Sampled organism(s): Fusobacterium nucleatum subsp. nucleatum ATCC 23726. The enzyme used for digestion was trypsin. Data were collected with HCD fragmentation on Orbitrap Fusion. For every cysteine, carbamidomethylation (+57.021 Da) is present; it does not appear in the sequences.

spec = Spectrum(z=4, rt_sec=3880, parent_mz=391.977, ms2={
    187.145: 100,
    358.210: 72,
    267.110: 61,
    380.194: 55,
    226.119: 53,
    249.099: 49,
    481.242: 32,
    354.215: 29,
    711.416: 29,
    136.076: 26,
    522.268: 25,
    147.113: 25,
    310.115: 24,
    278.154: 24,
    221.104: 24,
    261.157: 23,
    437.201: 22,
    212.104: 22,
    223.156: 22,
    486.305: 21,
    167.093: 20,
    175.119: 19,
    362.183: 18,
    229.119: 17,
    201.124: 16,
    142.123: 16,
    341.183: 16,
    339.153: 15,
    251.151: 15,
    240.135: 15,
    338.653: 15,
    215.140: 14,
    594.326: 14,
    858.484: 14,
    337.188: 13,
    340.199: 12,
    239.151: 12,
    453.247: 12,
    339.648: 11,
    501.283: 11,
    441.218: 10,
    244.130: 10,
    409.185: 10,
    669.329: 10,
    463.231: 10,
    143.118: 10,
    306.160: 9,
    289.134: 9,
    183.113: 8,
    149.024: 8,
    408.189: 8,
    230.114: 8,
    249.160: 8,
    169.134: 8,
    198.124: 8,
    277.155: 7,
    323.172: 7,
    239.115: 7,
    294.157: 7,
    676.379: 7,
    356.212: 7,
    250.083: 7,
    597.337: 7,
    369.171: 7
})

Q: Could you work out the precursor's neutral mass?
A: The expression (m/z − 1.00728) × 4 evaluates to 1563.879 Da.

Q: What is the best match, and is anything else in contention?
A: ITIEHIFPQKPNK (99%)

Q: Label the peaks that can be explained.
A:
147.11	y1
187.15	a2
215.14	b2
244.13	y2-NH3
261.16	y2
340.20	y3-H2O
341.18	y3-NH3
354.22	int PQK
356.21	y6 2+
358.21	y3
362.18	int IEH-H2O
380.19	int IEH
481.24	int TIEH
486.31	y4
501.28	int FPQK
594.33	b5
597.34	y5-NH3
711.42	y6
858.48	y7

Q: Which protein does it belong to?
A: DUF4357 domain-containing protein (HMPREF0397_1328, D5RDP3), residues 454 to 466.

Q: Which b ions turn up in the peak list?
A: b2 and b5.

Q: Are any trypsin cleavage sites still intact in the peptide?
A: Missed sites: 0.